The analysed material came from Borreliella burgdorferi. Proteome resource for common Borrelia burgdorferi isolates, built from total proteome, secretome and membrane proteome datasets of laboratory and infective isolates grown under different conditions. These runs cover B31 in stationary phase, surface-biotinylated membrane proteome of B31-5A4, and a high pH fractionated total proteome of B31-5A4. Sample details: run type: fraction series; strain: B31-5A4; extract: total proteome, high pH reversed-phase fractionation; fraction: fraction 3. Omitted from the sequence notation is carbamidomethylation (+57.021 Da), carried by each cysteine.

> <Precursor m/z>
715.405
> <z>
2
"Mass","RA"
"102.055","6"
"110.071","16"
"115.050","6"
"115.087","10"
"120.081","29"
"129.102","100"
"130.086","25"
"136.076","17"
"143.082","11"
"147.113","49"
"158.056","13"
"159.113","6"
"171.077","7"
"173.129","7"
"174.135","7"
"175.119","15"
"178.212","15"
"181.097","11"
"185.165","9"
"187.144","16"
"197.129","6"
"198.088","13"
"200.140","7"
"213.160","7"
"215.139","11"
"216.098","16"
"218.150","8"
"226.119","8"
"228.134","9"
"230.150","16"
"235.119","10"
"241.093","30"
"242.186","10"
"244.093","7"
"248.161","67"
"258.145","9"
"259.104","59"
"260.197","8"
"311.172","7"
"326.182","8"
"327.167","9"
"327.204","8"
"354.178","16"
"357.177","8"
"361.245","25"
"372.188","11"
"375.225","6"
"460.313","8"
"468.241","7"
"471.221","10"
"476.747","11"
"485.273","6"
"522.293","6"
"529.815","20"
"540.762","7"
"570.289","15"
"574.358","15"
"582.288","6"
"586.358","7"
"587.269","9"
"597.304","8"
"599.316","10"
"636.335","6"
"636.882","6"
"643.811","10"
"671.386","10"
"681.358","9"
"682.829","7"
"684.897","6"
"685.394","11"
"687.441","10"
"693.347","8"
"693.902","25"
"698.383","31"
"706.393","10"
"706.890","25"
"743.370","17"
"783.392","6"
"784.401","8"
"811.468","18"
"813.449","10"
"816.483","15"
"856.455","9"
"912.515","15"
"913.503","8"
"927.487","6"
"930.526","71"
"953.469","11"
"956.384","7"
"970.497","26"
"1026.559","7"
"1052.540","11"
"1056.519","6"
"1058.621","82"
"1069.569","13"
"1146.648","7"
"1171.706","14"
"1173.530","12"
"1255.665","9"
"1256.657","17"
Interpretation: (+42.01)-N(+0.98)TIKNEINVITK - 90%
Molecular formula: C62H108N16O22 | Share of listed intensity explained: 50% | Bonds covered: 11 of 11 | Neutral mass: 1428.795 Da | Stretches of unproven order: none
Fragment ions: 102.055 = immonium E | 129.102 = y1-H2O | 130.086 = y1-NH3 | 147.113 = y1 | 185.165 = internal-VI-CO | 187.144 = internal-TI-CO | 197.129 = internal-TI-H2O | 200.140 = internal-IN-CO | 213.160 = internal-VI | 215.139 = internal-TI | 216.098 = internal-NE-CO | 228.134 = internal-IN | 230.150 = y2-H2O | 242.186 = internal-IK | 244.093 = internal-NE | 248.161 = y2 | 327.204 = internal-INV | 354.178 = internal-KNE-H2O | 357.177 = internal-NEI | 361.245 = y3 | 372.188 = internal-KNE | 460.313 = y4 | 471.221 = internal-NEIN | 485.273 = internal-IKNE | 529.815 = y9++ | 574.358 = y5 | 586.358 = y10++ | 636.882 = y11++ | 687.441 = y6 | 706.393 = precursor-H2O++ | 706.890 = precursor-NH3++ | 816.483 = y7 | 912.515 = y8-H2O | 913.503 = y8-NH3 | 930.526 = y8 | 1058.621 = y9 | 1171.706 = y10